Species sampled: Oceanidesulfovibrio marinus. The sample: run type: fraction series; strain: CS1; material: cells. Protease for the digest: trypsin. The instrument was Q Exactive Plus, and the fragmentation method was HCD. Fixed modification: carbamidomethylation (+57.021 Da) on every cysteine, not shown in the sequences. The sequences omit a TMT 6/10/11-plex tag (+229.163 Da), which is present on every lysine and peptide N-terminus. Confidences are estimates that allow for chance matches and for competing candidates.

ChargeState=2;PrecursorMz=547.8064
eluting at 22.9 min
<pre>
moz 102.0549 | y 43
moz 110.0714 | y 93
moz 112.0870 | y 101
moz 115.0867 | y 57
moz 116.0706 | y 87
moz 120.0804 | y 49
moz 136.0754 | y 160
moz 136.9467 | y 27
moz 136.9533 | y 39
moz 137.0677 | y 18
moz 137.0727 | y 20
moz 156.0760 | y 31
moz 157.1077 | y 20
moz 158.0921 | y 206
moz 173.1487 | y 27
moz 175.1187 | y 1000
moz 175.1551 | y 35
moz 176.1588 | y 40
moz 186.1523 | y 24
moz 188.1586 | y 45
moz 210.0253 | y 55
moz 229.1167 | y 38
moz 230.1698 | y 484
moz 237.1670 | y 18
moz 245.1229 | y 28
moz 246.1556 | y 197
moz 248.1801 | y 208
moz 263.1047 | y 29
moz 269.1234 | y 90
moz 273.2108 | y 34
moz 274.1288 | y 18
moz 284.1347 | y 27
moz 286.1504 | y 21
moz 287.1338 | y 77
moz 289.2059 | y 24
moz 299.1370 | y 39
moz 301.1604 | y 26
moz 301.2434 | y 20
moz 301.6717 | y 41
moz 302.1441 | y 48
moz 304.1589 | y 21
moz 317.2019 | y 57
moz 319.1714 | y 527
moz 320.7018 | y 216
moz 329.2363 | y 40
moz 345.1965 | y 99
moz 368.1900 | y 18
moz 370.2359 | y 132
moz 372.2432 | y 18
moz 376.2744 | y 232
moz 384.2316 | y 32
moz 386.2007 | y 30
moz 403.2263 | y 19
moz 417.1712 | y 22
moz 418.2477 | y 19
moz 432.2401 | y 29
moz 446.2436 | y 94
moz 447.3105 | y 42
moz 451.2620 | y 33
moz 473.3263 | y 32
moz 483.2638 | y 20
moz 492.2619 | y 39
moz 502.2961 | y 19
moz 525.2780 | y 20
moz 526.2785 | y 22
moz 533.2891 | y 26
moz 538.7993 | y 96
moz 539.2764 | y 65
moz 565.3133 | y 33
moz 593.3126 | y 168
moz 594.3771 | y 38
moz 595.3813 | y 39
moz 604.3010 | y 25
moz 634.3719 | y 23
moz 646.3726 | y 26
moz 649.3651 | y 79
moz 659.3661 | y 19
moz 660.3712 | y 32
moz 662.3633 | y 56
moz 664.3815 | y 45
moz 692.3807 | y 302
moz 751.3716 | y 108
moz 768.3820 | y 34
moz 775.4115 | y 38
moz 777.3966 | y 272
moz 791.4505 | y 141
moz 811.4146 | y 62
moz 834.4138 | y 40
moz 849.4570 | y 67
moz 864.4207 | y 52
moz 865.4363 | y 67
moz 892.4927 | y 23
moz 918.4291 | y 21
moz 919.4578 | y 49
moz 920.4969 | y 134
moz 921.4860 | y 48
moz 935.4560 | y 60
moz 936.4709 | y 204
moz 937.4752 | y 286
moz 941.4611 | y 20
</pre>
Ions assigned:
175.1187	y1 +R
304.1589	y2 +E
403.2263	y3 +V
502.2961	y4 +V
649.3651	y5 +F
317.2019	b1 +S
446.2436	b2 +E
593.3126	b3 +F
692.3807	b4 +V
791.4505	b5 +V
920.4969	b6 +E
157.1077	y1-H2O
158.0921	y1-NH3
286.1504	y2-H2O
287.1338	y2-NH3
386.2007	y3-NH3
289.2059	a1
418.2477	a2
565.3133	a3
664.3815	a4
892.4927	a6
538.7993	parent-H2O++
102.0549	imm(E)
112.0870	imm(R-NH3)
120.0804	imm(F)
230.1698	intact tag
First choice: SEFVVER
Confidence: 99%
Other contenders: none in contention
Modifications: only the fixed ones
Elemental formula: C46[13C]4H80N11[15N]O15
Precursor mass error: +1.1 ppm
Cleavages seen: 6 of 6
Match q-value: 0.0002